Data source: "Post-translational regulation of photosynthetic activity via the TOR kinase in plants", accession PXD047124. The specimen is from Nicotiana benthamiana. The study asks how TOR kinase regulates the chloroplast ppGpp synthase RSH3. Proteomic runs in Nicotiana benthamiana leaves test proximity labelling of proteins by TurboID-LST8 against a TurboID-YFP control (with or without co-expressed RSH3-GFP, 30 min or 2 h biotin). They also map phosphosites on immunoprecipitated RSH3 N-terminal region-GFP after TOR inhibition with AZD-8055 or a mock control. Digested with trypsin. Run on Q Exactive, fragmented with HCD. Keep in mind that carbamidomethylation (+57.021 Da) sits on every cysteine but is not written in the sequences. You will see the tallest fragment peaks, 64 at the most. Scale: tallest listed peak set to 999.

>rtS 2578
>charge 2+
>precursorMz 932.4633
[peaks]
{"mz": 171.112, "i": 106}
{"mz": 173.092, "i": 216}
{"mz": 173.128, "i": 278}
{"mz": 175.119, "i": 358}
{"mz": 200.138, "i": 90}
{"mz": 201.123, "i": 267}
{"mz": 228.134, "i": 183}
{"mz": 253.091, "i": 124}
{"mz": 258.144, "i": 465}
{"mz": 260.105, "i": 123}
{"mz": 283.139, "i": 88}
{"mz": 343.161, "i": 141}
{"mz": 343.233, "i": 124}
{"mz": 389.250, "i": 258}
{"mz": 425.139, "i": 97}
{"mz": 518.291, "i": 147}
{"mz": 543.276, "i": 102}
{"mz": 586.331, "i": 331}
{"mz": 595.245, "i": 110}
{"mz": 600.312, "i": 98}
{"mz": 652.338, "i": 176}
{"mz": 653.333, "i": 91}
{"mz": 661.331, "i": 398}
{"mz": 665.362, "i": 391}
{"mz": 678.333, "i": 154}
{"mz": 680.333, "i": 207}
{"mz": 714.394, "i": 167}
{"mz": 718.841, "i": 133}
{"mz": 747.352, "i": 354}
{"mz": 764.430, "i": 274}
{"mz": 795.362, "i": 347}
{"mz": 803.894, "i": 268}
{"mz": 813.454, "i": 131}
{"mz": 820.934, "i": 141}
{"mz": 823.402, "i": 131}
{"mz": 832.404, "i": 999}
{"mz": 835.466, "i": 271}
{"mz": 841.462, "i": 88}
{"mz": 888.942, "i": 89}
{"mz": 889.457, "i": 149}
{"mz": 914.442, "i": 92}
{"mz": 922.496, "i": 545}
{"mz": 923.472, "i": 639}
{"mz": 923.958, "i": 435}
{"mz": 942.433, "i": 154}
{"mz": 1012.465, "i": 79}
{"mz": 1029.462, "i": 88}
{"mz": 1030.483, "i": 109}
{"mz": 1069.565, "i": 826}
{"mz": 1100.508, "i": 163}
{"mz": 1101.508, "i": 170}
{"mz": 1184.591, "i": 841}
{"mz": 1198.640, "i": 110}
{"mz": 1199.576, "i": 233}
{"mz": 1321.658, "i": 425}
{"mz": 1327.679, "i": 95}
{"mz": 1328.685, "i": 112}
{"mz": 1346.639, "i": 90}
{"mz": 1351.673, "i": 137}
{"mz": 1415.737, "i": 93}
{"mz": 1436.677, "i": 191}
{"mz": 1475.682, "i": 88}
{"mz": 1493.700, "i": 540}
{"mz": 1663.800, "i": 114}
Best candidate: SLGLGDHDFSAVFETIR, 99%
Precursor mass error: -2.3 ppm | Bonds covered: 15 of 16 | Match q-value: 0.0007 | Measured neutral mass: 1862.912 Da | Order not shown by the fragments: T15-I16
Assigned peaks:
| m/z | ion |
|---|---|
| 175.119 | y1 +R |
| 389.250 | y3 +TI |
| 518.291 | y4 +E |
| 665.362 | y5 +F |
| 764.430 | y6 +V |
| 835.466 | y7 +A |
| 922.496 | y8 +S |
| 1069.565 | y9 +F |
| 1184.591 | y10 +D |
| 1321.658 | y11 +H |
| 661.331 | y11^2 |
| 1436.677 | y12 +D |
| 718.841 | y12^2 |
| 1493.700 | y13 +G |
| 747.352 | y13^2 |
| 803.894 | y14^2 +L |
| 1663.800 | y15 +G |
| 832.404 | y15^2 |
| 888.942 | y16^2 +L |
| 201.123 | b2 +SL |
| 258.144 | b3 +G |
| 543.276 | b6 +LGD |
| 680.333 | b7 +H |
| 795.362 | b8 +D |
| 942.433 | b9 +F |
| 1029.462 | b10 +S |
| 1100.508 | b11 +A |
| 1199.576 | b12 +V |
| 1346.639 | b13 +F |
| 1475.682 | b14 +E |
| 823.402 | y15-H2O^2 |
| 173.128 | a2 |
| 652.338 | a7 |
| 923.958 | parent-NH3^2 |
| 171.112 | internal-LG |
| 228.134 | internal-GLG |
| 253.091 | internal-DH |
| 343.161 | internal-GLGD |
| 425.139 | internal-GDHD |
| 1101.508 | b11 isotope |